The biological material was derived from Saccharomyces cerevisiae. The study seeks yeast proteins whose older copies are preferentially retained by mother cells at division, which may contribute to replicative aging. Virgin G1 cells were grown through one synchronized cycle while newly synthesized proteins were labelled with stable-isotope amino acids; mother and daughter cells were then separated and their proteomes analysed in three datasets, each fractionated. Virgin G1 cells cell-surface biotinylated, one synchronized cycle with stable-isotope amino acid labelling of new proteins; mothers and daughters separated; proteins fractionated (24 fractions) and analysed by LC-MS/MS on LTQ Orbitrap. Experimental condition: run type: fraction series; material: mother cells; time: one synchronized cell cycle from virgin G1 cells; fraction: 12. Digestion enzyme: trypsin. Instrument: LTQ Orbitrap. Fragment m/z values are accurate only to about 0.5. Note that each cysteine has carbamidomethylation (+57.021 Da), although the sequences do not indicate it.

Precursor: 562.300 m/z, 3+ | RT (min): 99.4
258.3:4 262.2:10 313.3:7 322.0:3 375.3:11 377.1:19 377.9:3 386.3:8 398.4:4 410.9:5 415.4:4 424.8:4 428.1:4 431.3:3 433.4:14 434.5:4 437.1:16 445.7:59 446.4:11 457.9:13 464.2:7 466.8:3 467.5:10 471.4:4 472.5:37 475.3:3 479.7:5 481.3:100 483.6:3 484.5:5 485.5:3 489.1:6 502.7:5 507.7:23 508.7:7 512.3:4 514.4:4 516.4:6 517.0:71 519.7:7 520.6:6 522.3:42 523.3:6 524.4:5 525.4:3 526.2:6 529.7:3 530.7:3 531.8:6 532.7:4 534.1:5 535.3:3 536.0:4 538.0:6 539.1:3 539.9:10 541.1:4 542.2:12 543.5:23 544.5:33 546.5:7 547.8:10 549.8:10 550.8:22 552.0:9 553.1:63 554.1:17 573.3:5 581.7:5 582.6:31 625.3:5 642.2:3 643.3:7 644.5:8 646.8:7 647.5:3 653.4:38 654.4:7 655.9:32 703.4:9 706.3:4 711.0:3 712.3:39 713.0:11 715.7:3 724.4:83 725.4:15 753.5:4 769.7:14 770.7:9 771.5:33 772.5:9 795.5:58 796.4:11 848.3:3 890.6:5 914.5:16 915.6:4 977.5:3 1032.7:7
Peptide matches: unassigned